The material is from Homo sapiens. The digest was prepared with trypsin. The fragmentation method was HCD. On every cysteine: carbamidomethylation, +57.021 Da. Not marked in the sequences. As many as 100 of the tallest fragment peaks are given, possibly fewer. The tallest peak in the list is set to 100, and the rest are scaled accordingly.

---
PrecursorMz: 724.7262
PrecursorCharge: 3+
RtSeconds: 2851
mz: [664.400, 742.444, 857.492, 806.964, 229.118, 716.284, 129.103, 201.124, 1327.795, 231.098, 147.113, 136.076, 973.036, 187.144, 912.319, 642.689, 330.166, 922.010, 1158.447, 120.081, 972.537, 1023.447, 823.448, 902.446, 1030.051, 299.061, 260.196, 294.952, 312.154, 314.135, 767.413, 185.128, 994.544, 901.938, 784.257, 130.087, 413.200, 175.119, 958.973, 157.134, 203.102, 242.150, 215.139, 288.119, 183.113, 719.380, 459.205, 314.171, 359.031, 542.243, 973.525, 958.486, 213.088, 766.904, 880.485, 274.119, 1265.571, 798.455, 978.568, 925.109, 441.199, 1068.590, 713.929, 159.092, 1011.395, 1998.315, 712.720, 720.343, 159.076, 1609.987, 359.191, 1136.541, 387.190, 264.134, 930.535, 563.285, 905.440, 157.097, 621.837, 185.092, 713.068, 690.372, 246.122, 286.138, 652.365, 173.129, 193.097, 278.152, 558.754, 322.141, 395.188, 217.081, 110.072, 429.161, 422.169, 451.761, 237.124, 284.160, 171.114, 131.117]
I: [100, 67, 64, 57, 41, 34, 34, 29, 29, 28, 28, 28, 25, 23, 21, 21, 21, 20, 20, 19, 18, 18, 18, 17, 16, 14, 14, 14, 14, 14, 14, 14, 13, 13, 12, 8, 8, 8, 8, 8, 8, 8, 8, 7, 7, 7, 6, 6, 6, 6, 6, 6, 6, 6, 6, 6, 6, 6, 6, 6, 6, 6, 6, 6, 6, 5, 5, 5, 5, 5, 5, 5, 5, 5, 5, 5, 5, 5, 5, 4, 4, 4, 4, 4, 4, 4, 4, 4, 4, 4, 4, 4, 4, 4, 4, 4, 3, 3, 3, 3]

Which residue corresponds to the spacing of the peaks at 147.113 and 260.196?
A gap of 113.083 fits leucine or isoleucine (L/I), residue mass 113.084.

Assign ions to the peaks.
664.400 y12(2+); 742.444 y14(2+); 857.492 y16(2+); 806.964 y15(2+); 229.118 b2; 129.103 y1-H2O; 201.124 a2; 1327.795 y12; 231.098 internal TE; 147.113 y1; 973.036 y18(2+) isotope; 187.144 y3(2+); 330.166 b3; 922.010 y17(2+); 972.537 y18(2+); 1030.051 y19(2+); 260.196 y2; 312.154 b3-H2O; 185.128 internal AI; 130.087 y1-NH3; 157.134 internal AI-CO; 203.102 internal TE-CO; 288.119 internal TEG; 459.205 b4; 542.243 b5-H2O; 213.088 internal TE-H2O; 798.455 y15-NH3(2+); 441.199 b4-H2O; 713.929 y13(2+); 387.190 internal TEGV; 157.097 internal GV; 185.092 internal PS; 286.138 internal EGV; 217.081 internal DT; 284.160 internal VPS

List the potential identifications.
1. LDTETEGVPSTAIREISLLK [confident, 99%]

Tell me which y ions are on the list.
y1, y2, y3, y12, y13, y14, y15, y16, y17, y18 and y19.

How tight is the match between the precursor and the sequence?
We calculate m/z 724.7301, so the error is -5.4 ppm.